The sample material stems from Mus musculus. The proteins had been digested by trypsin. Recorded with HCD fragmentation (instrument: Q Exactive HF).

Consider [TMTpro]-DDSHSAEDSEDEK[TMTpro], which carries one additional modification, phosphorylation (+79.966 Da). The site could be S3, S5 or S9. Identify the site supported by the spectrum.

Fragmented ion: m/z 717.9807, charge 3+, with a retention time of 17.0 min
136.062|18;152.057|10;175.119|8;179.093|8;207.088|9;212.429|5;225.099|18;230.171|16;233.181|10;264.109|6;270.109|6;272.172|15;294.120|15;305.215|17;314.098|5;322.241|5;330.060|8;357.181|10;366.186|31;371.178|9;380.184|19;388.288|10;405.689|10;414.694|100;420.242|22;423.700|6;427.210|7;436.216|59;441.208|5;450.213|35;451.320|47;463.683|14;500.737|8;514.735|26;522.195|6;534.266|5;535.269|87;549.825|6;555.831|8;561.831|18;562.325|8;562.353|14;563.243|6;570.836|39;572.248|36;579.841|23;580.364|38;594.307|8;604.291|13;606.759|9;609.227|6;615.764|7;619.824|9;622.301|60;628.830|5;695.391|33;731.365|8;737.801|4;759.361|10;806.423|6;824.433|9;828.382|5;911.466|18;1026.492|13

The modification sits at S5, so the peptide is [TMTpro]-DDSHS[Phospho]AEDSEDEK[TMTpro]. On the basis of b4++ at 380.184, b3 at 622.301 and b4 at 759.361, the site that fits is S5, not S3. The site that agrees with b5++ at 463.683, y5 at 911.466 and y6 at 1026.492 is S5 and not S9.

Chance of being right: 0.99
Assignments: 207.088 SH-H2O internal, 225.099 SH internal, 305.215 cleaved tag, 371.178 b4-H2O++, 380.184 b4++, 414.694 b5-H3PO4++, 420.242 b1, 450.213 b6-H3PO4++, 451.320 y1, 463.683 b5++, 514.735 b7-H3PO4++, 535.269 b2, 562.353 y2-H2O, 572.248 b8-H3PO4++, 580.364 y2, 594.307 a3, 604.291 b3-H2O, 615.764 b9-H3PO4++, 622.301 b3, 695.391 y3, 731.365 a4, 737.801 b11-H3PO4++, 759.361 b4, 806.423 y4-H2O, 824.433 y4, 828.382 b5-H3PO4, 911.466 y5, 1026.492 y6